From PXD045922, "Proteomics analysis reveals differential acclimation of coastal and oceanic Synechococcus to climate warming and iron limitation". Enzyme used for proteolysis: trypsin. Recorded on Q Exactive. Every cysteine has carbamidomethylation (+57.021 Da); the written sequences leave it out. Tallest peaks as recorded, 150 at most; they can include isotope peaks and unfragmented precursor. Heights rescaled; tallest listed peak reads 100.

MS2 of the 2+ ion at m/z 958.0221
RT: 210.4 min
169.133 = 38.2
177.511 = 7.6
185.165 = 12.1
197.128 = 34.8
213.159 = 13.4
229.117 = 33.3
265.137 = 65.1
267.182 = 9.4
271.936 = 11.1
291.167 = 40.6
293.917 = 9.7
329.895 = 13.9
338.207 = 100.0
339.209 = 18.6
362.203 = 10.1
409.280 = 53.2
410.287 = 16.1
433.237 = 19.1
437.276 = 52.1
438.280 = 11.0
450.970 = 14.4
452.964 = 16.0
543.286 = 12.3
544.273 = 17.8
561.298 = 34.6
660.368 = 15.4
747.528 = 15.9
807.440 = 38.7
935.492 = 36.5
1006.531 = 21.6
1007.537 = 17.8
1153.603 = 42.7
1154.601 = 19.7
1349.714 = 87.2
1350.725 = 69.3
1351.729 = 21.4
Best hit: (-17.03)-QILVEPVFAQFVQAASGK - 0.99
PTMs: cyclisation to pyroglutamate on the N-terminus
Theoretical neutral mass: 1914.0251 Da
Cleavages seen: 12 of 17
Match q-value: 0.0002
Observed mass: 1914.030 Da
Assignments:
mz,ion
185.165,int. LV-28
197.128,a2
213.159,int. LV
229.117,int. VE
291.167,y3
338.207,b3
339.209,b3+i
362.203,y4
409.280,a4
410.287,a4+i
433.237,y5
437.276,b4
438.280,b4+i
543.286,y6-18
544.273,y6-17
561.298,y6
660.368,y7
807.440,y8
935.492,y9
1006.531,y10
1007.537,y10+i
1153.603,y11
1154.601,y11+i
1349.714,y13
1350.725,y13+i
1351.729,y13+2i